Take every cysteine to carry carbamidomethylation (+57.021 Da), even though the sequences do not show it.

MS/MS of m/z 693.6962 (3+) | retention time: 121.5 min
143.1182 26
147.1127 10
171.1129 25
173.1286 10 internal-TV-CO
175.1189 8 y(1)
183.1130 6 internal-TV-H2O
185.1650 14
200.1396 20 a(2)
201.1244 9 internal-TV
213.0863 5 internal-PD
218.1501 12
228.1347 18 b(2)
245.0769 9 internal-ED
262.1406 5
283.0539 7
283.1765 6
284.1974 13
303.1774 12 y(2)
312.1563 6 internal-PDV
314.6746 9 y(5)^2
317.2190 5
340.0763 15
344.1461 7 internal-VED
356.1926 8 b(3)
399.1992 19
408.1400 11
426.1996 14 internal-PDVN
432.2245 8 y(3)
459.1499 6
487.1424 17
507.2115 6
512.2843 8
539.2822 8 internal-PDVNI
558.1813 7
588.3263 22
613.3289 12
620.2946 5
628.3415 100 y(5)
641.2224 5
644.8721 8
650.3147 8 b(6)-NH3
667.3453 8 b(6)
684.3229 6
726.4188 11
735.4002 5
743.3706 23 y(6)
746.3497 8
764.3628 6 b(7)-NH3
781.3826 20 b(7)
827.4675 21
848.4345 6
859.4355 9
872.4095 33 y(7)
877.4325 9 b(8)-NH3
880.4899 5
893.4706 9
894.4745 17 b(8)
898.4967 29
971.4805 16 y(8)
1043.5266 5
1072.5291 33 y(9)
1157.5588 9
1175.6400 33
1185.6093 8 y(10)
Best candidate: LNQPDVNILTVEDPVEQR
Reliability: 99%
Mods: none
Molecular formula: C89H147N25O32
Theoretical neutral mass: 2078.0644 Da
Intensity explained: 51%
Backbone bonds with an ion: 13 of 17
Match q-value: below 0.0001

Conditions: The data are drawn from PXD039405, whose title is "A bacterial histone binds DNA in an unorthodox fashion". Sample conditions: organism: Bdellovibrio bacteriovorus; material: cells; extract: whole cell extract; method: Q Exactive, HCD, 120 min gradient. Proteins were subjected to digestion with trypsin. Precursor fragmentation: HCD.